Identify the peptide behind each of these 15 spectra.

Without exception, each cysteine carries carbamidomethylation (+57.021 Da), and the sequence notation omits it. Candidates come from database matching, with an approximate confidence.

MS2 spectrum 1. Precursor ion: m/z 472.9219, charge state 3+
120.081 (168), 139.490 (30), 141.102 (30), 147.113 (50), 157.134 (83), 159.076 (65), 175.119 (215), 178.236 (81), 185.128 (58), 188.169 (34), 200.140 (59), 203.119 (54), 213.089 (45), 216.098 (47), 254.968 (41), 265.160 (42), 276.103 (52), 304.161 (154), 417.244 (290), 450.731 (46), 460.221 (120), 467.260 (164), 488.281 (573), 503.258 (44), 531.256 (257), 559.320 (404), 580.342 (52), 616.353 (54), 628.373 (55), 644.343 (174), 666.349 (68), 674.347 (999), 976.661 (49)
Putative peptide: ALAM(ox)GALVDAALER
Certainty: almost certain
Elemental formula: C60H105N17O20S; Protein's organism: Trichoplusia ni
Labelled peaks:
157.134	a2
175.119	y1
185.128	b2
276.103	int AM(ox)G
304.161	y2
417.244	y3
460.221	b5
467.260	b6-CH4SO
488.281	y4
531.256	b6
559.320	y5
580.342	b7-CH4SO
644.343	b7
674.347	y6

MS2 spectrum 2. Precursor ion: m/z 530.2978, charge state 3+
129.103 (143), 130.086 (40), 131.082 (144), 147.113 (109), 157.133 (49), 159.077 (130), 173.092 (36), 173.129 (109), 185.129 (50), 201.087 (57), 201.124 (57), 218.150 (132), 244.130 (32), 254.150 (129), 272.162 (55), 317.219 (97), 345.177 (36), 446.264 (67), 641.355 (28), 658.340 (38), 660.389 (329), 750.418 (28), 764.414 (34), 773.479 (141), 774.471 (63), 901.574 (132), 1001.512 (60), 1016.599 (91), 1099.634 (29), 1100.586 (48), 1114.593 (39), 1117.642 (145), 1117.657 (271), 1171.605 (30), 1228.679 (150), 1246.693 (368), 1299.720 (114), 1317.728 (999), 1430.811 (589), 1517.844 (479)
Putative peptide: ASLAETDKITLEVAK
Certainty: almost certain
Elemental formula: C69H121N17O25
Labelled peaks:
129.103	y1-H2O
130.086	y1-NH3
131.082	a2
147.113	y1
157.133	int LA-CO
159.077	b2
173.092	int AE-CO
185.129	int LA
201.087	int AE
201.124	y2-NH3
218.150	y2
244.130	int DK
254.150	b3-H2O
272.162	b3
317.219	y3
345.177	int TDK
446.264	y4
660.389	y6
750.418	y14-H2O²⁺
773.479	y7
901.574	y8
1016.599	y9
1099.634	y10-H2O
1117.642	y10
1228.679	y11-H2O
1246.693	y11
1299.720	y12-H2O
1317.728	y12
1430.811	y13
1517.844	y14

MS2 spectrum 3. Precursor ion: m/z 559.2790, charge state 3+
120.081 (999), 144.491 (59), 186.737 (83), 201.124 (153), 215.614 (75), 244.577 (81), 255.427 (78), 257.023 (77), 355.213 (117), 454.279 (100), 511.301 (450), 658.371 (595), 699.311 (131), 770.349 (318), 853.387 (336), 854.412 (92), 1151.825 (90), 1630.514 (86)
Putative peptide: DLAHFDATFFGVHAK
Certainty: highly likely
Elemental formula: C79H110N20O21
Labelled peaks:
120.081	immonium F
201.124	a2
355.213	y3
454.279	y4
511.301	y5
658.371	y6
699.311	b6
770.349	b7
853.387	b8-H2O

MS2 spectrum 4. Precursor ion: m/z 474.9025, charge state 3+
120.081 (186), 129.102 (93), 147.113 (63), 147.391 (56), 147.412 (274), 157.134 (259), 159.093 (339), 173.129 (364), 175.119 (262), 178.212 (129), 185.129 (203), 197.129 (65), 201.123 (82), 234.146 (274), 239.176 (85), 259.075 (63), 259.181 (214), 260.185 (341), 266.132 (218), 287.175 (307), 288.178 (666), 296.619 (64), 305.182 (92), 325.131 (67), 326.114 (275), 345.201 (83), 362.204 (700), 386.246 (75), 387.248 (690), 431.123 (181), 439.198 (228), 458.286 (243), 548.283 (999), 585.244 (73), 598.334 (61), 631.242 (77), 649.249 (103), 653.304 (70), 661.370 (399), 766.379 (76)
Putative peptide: SIEM(ox)DGLLWGASK
Certainty: almost certain
Elemental formula: C62H99N15O21S; Protein's organism: Trichoplusia ni
Labelled peaks:
129.102	y1-H2O
147.113	y1
159.093	immonium W
173.129	a2
201.123	b2
234.146	y2
266.132	y5-NH3²⁺
305.182	y3
362.204	y4
548.283	y5
631.242	b6-H2O
649.249	b6
661.370	y6

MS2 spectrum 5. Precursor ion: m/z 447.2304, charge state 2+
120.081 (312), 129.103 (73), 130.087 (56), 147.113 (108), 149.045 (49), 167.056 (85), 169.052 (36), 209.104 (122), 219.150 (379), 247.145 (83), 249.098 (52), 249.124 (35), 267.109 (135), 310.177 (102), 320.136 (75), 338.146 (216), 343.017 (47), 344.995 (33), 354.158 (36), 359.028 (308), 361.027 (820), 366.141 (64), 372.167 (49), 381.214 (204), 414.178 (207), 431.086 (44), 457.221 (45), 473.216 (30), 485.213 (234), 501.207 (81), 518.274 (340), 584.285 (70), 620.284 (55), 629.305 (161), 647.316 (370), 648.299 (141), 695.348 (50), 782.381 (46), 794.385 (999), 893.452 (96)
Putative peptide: VFEHAYK
Certainty: almost certain
Elemental formula: C43H60N10O11; Protein's organism: Trichoplusia ni
Labelled peaks:
120.081	immonium F
129.103	y1-H2O
130.087	y1-NH3
147.113	y1
209.104	int HA
219.150	a2
247.145	b2
249.098	int EH-H2O
267.109	int EH
310.177	y2
320.136	int EHA-H2O
338.146	int EHA
372.167	int HAY
381.214	y3
414.178	int FEH
485.213	int FEHA
501.207	int EHAY
518.274	y4
584.285	b5
629.305	y5-H2O
647.316	y5
794.385	y6
893.452	p

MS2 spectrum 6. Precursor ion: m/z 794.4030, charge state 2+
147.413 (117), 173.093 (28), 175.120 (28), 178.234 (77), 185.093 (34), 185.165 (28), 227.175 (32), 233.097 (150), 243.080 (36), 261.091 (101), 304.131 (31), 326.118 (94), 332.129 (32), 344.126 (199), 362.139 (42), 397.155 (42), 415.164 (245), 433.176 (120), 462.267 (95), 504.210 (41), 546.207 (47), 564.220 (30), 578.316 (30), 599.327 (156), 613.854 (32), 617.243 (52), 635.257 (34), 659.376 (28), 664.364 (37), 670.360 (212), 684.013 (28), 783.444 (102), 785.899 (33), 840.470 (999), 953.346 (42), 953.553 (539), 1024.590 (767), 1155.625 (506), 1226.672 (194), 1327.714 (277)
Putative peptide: EMTAMALGLAHSLSR
Certainty: almost certain
Elemental formula: C66H114N20O21S2
Labelled peaks:
173.093	int TA
175.120	y1
233.097	a2
243.080	b2-H2O
261.091	b2
304.131	int MTA
344.126	b3-H2O
362.139	b3
415.164	b4-H2O
433.176	b4
462.267	y4
546.207	b5-H2O
564.220	b5
578.316	y11²⁺
599.327	y5
617.243	b6-H2O
635.257	b6
664.364	y13²⁺
670.360	y6
783.444	y7
785.899	p-NH3²⁺
840.470	y8
953.553	y9
1024.590	y10
1155.625	y11
1226.672	y12
1327.714	y13

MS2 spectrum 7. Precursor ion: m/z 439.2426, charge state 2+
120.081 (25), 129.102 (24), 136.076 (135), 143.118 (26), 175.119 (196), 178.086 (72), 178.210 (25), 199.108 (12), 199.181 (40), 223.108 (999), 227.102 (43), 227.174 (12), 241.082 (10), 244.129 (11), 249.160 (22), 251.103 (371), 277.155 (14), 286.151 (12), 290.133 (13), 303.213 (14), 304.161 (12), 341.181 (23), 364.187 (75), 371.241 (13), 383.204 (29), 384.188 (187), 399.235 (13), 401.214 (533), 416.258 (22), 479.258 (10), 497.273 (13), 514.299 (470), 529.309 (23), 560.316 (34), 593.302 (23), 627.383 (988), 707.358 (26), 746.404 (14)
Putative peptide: SYLLPER
Certainty: almost certain
Elemental formula: C40H64N10O12
Labelled peaks:
136.076	immonium Y
175.119	y1
199.108	int PE-CO
199.181	int LL-CO
223.108	a2
227.102	int PE
227.174	int LL
249.160	int YL-CO
251.103	b2
277.155	int YL
286.151	y2-H2O
304.161	y2
364.187	b3
383.204	y3-H2O
384.188	y3-NH3
401.214	y3
497.273	y4-NH3
514.299	y4
627.383	y5

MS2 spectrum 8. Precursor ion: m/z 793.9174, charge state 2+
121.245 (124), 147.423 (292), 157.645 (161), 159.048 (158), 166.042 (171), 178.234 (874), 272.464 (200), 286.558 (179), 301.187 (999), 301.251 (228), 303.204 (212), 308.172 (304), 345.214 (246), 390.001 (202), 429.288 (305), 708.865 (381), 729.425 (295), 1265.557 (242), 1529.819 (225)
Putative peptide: AVHELDNHEIKPGK
Certainty: highly likely
Elemental formula: C69H111N21O22; Protein's organism: Trichoplusia ni
Labelled peaks:
301.187	y3
308.172	b3
429.288	y4
708.865	y12²⁺

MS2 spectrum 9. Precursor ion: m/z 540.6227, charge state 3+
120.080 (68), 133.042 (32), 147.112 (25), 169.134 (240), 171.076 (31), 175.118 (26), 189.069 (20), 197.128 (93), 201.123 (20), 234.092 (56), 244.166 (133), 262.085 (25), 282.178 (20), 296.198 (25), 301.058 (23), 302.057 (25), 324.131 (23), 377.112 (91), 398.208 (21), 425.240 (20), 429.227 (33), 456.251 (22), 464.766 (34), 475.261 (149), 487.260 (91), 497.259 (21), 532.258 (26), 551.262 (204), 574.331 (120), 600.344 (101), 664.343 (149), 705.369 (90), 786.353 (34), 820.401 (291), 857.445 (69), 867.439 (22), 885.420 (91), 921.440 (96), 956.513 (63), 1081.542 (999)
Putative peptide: KREELSNVLTQM(ox)R
Certainty: highly likely
Elemental formula: C66H118N22O23S
Labelled peaks:
175.118	y1
429.227	b7²⁺
487.260	y4-CH4SO
551.262	y4
600.344	y5-CH4SO
664.343	y5
857.445	b7
956.513	b8

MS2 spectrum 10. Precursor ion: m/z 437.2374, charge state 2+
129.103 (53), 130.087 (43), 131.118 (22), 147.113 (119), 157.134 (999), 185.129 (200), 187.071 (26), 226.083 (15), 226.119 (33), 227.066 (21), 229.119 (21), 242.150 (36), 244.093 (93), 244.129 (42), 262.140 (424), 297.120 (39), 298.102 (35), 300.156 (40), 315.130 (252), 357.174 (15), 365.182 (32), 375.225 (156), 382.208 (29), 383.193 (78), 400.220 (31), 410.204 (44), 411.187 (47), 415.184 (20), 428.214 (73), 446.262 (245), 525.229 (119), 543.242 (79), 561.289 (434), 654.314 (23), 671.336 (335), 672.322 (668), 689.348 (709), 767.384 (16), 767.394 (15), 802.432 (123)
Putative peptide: ALQDAIDK
Certainty: almost certain
Elemental formula: C37H64N10O14
Labelled peaks:
129.103	y1-H2O
130.087	y1-NH3
147.113	y1
157.134	a2
185.129	b2
187.071	int DA
229.119	int ID
242.150	int LQ
244.093	int QD
244.129	y2-H2O
262.140	y2
300.156	int DAI
315.130	int QDA
375.225	y3
400.220	a4
410.204	b4-H2O
411.187	b4-NH3
415.184	int DAID
428.214	b4
446.262	y4
561.289	y5
671.336	y6-H2O
672.322	y6-NH3
689.348	y6
802.432	y7

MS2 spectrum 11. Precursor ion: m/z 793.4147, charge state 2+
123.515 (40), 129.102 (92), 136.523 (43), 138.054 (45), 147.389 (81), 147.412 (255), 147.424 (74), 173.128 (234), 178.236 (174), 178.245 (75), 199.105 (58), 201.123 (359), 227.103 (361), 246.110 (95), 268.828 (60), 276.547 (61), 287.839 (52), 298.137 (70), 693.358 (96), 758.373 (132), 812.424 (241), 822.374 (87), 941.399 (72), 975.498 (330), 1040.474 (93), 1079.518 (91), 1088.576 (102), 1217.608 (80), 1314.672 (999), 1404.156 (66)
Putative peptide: SLAPEIYGHEDVKK
Certainty: highly likely
Elemental formula: C71H112N18O23
Labelled peaks:
129.102	y1-H2O
173.128	a2
201.123	b2
227.103	int PE
693.358	y12²⁺
812.424	y7
975.498	y8
1079.518	b10-H2O
1088.576	y9
1217.608	y10
1314.672	y11

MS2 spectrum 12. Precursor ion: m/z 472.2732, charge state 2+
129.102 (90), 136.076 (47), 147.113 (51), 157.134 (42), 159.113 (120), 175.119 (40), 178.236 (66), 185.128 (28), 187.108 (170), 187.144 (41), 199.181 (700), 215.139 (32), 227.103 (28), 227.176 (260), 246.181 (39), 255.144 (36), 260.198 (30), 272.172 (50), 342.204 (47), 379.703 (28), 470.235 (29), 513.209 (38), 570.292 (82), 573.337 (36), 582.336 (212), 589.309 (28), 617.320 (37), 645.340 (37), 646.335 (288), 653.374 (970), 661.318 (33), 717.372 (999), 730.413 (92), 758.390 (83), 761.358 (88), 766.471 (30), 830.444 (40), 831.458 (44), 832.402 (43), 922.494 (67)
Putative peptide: LLAGGM(ox)LPR
Certainty: almost certain
Elemental formula: C41H74N12O11S; Protein's organism: Trichoplusia ni
Labelled peaks:
157.134	int LA-CO
175.119	y1
185.128	int LA
199.181	a2
227.176	b2
255.144	y2-NH3
272.172	y2
582.336	y6-CH4SO
589.309	y5
646.335	y6
653.374	y7-CH4SO
717.372	y7

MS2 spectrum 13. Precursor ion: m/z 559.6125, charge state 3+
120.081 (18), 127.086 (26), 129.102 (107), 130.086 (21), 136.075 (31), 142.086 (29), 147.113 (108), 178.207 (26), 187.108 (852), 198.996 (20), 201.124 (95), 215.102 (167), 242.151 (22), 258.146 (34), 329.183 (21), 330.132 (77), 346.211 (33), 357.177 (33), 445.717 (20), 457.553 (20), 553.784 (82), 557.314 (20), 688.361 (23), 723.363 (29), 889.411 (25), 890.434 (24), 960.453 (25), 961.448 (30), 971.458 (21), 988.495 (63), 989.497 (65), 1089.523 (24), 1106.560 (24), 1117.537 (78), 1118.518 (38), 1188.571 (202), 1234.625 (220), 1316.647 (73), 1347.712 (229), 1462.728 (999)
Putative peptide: DVDLQVNRFDEAQK
Certainty: highly likely
Elemental formula: C71H113N21O26
Labelled peaks:
120.081	immonium F
129.102	y1-H2O
130.086	y1-NH3
147.113	y1
187.108	a2
215.102	b2
242.151	int LQ
258.146	y2-NH3
329.183	y3-NH3
330.132	b3
346.211	y3
357.177	int DLQ
553.784	y9²⁺
723.363	y12-NH3²⁺
1089.523	y9-NH3
1106.560	y9
1234.625	y10
1347.712	y11
1462.728	y12

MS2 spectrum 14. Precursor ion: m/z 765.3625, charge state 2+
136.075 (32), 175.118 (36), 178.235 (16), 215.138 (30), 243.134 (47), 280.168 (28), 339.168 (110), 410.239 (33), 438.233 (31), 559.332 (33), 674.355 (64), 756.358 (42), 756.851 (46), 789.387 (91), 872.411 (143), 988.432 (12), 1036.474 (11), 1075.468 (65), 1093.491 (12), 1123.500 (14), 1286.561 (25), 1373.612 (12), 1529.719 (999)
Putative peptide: (pyro)-QLNVSTDDDEVRR
Certainty: almost certain
Elemental formula: C61H100N20O26
Labelled peaks:
175.118	y1
339.168	b3
410.239	a4
438.233	b4
559.332	y4
674.355	y5
756.358	p-H2O²⁺
756.851	p-NH3²⁺
789.387	y6
988.432	y8-NH3
1075.468	y9-NH3
1529.719	p

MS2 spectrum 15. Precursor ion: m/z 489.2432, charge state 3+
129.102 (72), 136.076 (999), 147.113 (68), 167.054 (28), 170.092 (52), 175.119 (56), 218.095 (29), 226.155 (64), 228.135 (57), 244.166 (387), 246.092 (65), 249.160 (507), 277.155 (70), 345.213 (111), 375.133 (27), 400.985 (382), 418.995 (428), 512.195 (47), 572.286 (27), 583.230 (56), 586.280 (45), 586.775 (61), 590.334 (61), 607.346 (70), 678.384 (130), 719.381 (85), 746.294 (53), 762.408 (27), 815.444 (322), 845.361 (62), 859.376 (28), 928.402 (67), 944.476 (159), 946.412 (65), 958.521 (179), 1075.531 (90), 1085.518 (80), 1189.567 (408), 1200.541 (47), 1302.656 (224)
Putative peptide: YLNMEHAYVTPK
Certainty: almost certain
Elemental formula: C67H100N16O19S; Protein's organism: Trichoplusia ni
Labelled peaks:
129.102	y1-H2O
136.076	immonium Y
147.113	y1
218.095	int NM-CO
226.155	y2-H2O
228.135	int LN
244.166	y2
246.092	int NM
249.160	a2
277.155	b2
345.213	y3
375.133	int NME
512.195	int NMEH
586.280	y10-H2O²⁺
586.775	y10-NH3²⁺
607.346	y5
678.384	y6
815.444	y7
859.376	b7
944.476	y8
1075.531	y9
1189.567	y10
1302.656	y11

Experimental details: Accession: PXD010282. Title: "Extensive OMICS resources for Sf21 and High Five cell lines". Organisms in this study: Spodoptera frugiperda and Trichoplusia ni. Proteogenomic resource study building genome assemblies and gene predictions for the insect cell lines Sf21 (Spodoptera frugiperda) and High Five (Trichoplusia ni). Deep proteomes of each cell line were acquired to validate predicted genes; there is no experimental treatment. Enzymatic digestion was performed using trypsin. The software merged each recognised isotope cluster into one peak at charge 1.